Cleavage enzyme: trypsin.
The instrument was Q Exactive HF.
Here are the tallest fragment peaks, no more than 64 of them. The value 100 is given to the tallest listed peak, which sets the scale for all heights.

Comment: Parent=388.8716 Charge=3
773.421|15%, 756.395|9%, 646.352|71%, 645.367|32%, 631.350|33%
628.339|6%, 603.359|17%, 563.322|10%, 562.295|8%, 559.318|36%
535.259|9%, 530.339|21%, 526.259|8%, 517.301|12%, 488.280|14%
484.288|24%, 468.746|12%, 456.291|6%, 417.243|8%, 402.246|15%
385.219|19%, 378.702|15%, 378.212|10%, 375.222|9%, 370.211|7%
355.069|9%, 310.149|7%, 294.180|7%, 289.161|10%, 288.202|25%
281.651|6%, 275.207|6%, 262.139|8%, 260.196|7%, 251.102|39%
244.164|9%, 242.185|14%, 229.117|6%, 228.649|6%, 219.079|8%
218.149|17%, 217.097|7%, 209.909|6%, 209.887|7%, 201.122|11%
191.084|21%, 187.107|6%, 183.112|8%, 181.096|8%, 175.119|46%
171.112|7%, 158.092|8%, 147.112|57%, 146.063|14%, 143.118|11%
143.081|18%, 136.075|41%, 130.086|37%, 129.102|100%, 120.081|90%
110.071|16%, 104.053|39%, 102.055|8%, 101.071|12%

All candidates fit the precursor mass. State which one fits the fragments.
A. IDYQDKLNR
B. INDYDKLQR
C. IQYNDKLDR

A = IDYQDKLNR.

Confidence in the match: confident
Interpreted peaks: y1 (175.119); y2 (289.161); y3 (402.246); y4 (530.339); y5 (645.367); y6 (773.421); y7^2 (468.746); y8^2 (526.259); b2 (229.117); y1-NH3 (158.092); y3-NH3 (385.219); y5-NH3 (628.339); y6-NH3 (756.395); y6-H2O^2 (378.212); y6-NH3^2 (378.702); a2 (201.122); imm(Q) (101.071); imm(Y) (136.075)